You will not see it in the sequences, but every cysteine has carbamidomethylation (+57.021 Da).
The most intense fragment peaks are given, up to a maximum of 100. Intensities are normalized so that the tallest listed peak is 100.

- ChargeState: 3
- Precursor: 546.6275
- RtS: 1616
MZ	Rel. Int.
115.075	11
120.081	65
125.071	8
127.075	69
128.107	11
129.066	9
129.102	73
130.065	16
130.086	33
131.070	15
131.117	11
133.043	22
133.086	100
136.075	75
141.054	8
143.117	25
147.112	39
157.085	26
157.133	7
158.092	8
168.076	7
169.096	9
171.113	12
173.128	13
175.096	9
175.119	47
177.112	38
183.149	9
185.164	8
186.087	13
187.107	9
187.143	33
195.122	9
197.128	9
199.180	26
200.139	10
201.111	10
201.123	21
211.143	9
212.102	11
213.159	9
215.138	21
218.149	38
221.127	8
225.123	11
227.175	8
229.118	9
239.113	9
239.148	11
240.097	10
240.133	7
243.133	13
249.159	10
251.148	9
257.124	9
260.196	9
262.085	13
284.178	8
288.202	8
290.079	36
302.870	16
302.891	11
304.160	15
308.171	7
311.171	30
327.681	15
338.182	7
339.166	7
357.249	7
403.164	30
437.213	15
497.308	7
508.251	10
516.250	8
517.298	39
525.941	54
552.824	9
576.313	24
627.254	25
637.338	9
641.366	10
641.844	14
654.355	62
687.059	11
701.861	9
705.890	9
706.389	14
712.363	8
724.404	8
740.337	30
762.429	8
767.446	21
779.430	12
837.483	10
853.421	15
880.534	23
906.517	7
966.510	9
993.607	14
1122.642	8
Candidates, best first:
- QGAVCELLIHGLEAK (confident, 99%)
Modified residues: only the fixed ones
Error: -0.0 ppm
Bonds covered: 10 of 14
Organism: Mus musculus
Measured neutral mass: 1636.861 Da
Order not shown by the fragments: Q1-G2, G11-E13
Peak annotations: 147.11 y1, 218.15 y2, 517.30 y5, 654.36 y6, 327.68 y6^2, 767.45 y7, 993.61 y9, 497.31 y9^2, 1122.64 y10, 641.84 y11^2, 186.09 b2, 257.12 b3, 129.10 y1-H2O, 130.09 y1-NH3, 200.14 y2-H2O, 201.12 y2-NH3, 552.82 y10-H2O^2, 168.08 b2-H2O, 239.11 b3-H2O, 240.10 b3-NH3, 338.18 b4-H2O, 339.17 b4-NH3, 627.25 b6-H2O, 740.34 b7-H2O, 853.42 b8-H2O, 966.51 b9-H2O, 701.86 b13-H2O^2, 158.09 a2, 308.17 int(IHG), 403.16 int(CEL), 437.21 int(HGLE), 516.25 int(CELL), 133.04 immonium C(cam)

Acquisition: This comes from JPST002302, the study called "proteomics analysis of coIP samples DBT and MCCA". Sampled organism(s): Mus musculus. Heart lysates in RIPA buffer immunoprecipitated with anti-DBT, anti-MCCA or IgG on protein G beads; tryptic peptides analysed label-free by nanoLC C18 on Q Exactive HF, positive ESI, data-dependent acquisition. Recorded for this sample: treatment: anti-MCCA antibody pull-down. Cleaved with trypsin. Method used for fragmentation: HCD.